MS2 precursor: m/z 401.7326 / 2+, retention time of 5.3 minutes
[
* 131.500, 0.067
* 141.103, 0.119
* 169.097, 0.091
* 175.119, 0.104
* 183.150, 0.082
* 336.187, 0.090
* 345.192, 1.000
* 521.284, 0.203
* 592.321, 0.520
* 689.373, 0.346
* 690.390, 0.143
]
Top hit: LPASMKR
Conf.: 0.98
Mods: none; Chemical formula: C34H63N11O9S; Precursor mass error: -3.0 ppm; Intensity explained: 92%; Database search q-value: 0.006; Protein match: Pyruvate:ferredoxin oxidoreductase (nifJ, A0A4P9C5U9); Protein positions: 524-530; Taxon: Eubacterium maltosivorans; Precursor neutral mass: 801.451 Da; Residues whose order the peaks leave open: S4-K6
Annotation:
[
* 131.500, 0.067 "?"
* 141.103, 0.119 "PA-CO internal"
* 169.097, 0.091 "PA internal"
* 175.119, 0.104 "y1"
* 183.150, 0.082 "a2"
* 336.187, 0.090 "y6-H2O²⁺"
* 345.192, 1.000 "y6²⁺"
* 521.284, 0.203 "y4"
* 592.321, 0.520 "y5"
* 689.373, 0.346 "y6"
* 690.390, 0.143 "?"
]

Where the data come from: Taxon: Eubacterium maltosivorans. Sample details: material: cells; medium: basal medium with 2.5 g/L peptone and 2.5 g/L yeast extract; time: late exponential phase. The sample was digested using trypsin. Peptides were fragmented with HCD and the spectra were recorded on Orbitrap Exploris 480.